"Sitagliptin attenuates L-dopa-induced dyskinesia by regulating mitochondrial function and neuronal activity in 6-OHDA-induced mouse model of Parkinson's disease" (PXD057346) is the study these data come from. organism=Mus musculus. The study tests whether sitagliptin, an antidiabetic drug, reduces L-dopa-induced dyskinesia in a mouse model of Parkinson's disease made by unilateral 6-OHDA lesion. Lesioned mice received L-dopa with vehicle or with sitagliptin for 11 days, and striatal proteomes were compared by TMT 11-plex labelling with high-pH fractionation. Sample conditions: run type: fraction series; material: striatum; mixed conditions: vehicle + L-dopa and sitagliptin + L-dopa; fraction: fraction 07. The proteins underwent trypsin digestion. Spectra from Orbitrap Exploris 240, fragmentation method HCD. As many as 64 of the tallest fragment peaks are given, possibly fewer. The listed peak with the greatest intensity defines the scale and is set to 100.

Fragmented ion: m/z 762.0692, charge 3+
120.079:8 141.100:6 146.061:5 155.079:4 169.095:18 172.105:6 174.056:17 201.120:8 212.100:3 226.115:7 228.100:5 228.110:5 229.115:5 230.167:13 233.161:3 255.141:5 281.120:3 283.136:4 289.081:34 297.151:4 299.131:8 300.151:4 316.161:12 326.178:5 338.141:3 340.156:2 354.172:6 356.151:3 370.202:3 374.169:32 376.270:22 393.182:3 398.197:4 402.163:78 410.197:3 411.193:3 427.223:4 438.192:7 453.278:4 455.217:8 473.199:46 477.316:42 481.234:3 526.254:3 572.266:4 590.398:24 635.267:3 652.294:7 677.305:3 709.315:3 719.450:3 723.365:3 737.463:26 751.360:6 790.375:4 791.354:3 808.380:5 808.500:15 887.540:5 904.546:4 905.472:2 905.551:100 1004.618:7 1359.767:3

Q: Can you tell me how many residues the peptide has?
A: Its length is 21 residues.

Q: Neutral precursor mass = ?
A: 2283.186 Da, the result of (m/z minus 1.00728) times 3.

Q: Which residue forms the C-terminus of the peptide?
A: Lysine, K.

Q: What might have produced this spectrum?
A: [Acetyl]-MDLAVGPGAAGPSNVPAFLTK[TMT6plex]
Estimated probability: 0.99

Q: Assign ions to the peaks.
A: 376.270 = y1 | 477.316 = y2 | 590.398 = y3 | 737.463 = y4 | 808.500 = y5 | 905.551 = y6 | 453.278 = y6^2 | 1004.618 = y7 | 1359.767 = y11 | 174.056 = b1 | 289.081 = b2 | 402.163 = b3 | 473.199 = b4 | 572.266 = b5 | 719.450 = y4-H2O | 887.540 = y6-H2O | 146.061 = a1 | 374.169 = a3 | 141.100 = int PA-CO | 155.079 = int GP | 169.095 = int PA | 201.120 = int DL-CO | 212.100 = int GPG | 226.115 = int PGA | 229.115 = int DL | 281.120 = int PSN-H2O | 283.136 = int GPGA | 297.151 = int PGAA | 299.131 = int PSN | 300.151 = int DLA | 316.161 = int PAF | 354.172 = int PGAAG | 356.151 = int GPSN | 398.197 = int PSNV | 120.079 = imm(F) | 230.167 = tag ion

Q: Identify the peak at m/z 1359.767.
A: Ion y11 is the peak at m/z 1359.767: the last 11 residues (GPSNVPAFLTK), charge 1+.

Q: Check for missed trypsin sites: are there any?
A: There are none.

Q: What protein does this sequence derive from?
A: Heat shock factor protein 1 (Hsf1, P38532), residues 1 to 21.